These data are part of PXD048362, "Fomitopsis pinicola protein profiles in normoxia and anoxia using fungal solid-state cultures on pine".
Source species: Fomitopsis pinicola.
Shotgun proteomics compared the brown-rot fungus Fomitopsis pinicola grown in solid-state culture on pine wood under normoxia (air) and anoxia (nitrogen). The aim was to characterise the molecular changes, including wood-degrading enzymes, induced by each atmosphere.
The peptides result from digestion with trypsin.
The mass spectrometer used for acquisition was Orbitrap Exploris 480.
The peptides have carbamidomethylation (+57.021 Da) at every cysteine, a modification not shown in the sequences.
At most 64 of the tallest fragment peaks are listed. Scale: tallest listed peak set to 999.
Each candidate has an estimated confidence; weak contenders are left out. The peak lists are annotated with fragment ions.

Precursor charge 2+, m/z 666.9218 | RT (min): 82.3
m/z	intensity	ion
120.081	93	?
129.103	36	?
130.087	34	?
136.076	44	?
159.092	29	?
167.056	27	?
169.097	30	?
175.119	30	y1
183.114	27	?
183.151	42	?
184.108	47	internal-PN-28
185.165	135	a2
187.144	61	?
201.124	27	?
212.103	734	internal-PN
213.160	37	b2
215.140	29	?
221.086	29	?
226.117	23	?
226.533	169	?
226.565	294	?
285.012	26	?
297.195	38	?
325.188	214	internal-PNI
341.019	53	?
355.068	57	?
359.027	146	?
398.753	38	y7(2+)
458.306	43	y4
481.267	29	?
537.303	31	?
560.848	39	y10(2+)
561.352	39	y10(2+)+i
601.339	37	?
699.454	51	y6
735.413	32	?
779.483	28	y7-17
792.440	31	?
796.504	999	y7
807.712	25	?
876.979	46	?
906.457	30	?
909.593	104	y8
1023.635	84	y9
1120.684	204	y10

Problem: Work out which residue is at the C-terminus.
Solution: The residue is arginine (R).

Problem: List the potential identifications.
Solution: LVPNIPLQALVR
Estimated confidence: firm
Close rivals: n/a

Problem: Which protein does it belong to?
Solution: Pyruvate carboxylase (DAEQUDRAFT_667128, A0A165RH94, Daedalea quercina), residues 656 to 667 (shared; other genes: 1).

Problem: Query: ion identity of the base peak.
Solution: Peak at m/z 796.504, assigned y7: the last 7 residues (PLQALVR), charge 1+.

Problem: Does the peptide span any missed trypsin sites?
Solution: Zero missed sites.